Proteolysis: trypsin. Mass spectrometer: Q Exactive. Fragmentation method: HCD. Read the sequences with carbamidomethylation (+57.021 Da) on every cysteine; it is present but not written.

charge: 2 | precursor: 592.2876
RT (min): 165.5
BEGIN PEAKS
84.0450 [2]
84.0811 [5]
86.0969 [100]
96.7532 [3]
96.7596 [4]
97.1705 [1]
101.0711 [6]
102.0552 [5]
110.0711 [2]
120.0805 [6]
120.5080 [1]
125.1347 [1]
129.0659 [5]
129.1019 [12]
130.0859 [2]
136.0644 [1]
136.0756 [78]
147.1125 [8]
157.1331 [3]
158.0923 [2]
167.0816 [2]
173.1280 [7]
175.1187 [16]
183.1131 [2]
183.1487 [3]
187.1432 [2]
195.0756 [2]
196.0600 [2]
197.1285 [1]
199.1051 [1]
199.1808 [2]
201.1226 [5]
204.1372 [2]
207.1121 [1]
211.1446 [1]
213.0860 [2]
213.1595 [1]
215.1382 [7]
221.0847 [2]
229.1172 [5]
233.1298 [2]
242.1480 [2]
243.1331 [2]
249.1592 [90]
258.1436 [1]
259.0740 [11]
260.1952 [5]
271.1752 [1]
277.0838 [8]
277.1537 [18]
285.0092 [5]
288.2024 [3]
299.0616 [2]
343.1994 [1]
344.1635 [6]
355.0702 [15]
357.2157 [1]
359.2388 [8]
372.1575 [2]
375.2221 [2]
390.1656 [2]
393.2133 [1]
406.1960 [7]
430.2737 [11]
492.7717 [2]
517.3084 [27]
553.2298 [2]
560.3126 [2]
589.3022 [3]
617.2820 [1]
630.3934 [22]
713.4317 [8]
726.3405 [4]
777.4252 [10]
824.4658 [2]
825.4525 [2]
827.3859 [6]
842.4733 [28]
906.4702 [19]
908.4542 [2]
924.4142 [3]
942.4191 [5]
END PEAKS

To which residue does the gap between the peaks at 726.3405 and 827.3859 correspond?
A difference of 101.0454 is observed; it matches threonine (T), residue mass 101.0477.

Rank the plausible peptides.
GAIDTGYMDIK
Posterior probability: 0.99
Close rivals: none close

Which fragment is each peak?
imm K-NH3 = 84.0811, imm L/I = 86.0969, a2 = 101.0711, b2 = 129.0659, y1-H2O = 129.1019, y1-NH3 = 130.0859, imm Y = 136.0756, y1 = 147.1125, b3 = 242.1480, y2 = 260.1952, y3-H2O = 357.2157, y3 = 375.2221, y6 = 726.3405, y7 = 827.3859, y8-H2O = 924.4142, y8 = 942.4191
Probably mixed in: YIEM[+15.9949]ISAAIR, charge 2, m/z 591.81; its peaks: y1 = 175.1187, b2 = 277.1537, y2 = 288.2024, y3 = 359.2388, b3 = 406.1960, y4 = 430.2737, y5 = 517.3084, b4 = 553.2298, y6 = 630.3934, y7 = 777.4252, y8 = 906.4702